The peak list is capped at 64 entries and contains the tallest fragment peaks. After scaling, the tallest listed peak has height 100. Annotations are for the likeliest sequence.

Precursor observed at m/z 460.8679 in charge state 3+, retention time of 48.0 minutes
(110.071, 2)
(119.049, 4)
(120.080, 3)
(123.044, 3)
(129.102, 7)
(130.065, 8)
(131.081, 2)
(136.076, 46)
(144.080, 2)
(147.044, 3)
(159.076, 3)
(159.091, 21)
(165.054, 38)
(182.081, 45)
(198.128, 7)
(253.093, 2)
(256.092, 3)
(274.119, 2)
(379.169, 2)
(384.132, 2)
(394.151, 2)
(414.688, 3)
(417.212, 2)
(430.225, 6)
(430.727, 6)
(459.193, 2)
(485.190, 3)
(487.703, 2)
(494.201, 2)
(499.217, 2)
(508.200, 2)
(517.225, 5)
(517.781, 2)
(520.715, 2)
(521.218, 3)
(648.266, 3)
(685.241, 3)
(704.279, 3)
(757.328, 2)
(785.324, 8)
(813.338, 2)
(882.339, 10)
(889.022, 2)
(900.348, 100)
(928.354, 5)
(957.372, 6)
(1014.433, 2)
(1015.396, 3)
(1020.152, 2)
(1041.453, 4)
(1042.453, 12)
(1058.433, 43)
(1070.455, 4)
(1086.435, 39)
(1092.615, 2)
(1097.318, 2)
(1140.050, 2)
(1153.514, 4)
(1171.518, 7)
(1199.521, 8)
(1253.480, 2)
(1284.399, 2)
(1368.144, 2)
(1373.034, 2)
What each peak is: 110.071 -> imm H, 131.081 -> a2, 136.076 -> imm Y, 159.076 -> b2, 159.091 -> imm W, 182.081 -> y1, 253.093 -> internal HD, 256.092 -> b3-H2O, 384.132 -> internal DMH, 499.217 -> b5-H2O, 517.225 -> b5, 648.266 -> b6, 757.328 -> a7, 785.324 -> b7, 882.339 -> b8-H2O, 900.348 -> b8, 1058.433 -> a9, 1086.435 -> b9, 1171.518 -> a10, 1199.521 -> b10
Call: ASDKDMHDWLY (prob. 99%)
Mods: none | Explained intensity: 66% | Bonds covered: 7 of 10 | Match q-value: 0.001 | Organism: Homo sapiens | Neutral mass: 1379.582 Da

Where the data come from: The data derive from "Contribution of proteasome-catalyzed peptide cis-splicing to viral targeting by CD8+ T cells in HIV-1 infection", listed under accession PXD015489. Sampled organism(s): Homo sapiens. Conditions of this sample: strain: C8166; material: T cell line cells; treatment: HIV-1 IIIB infection; extract: HLA class I-bound peptides (W6/32 immunoprecipitation). No protease step here; the peptides were measured undigested. The instrument in this experiment was Orbitrap Fusion Lumos.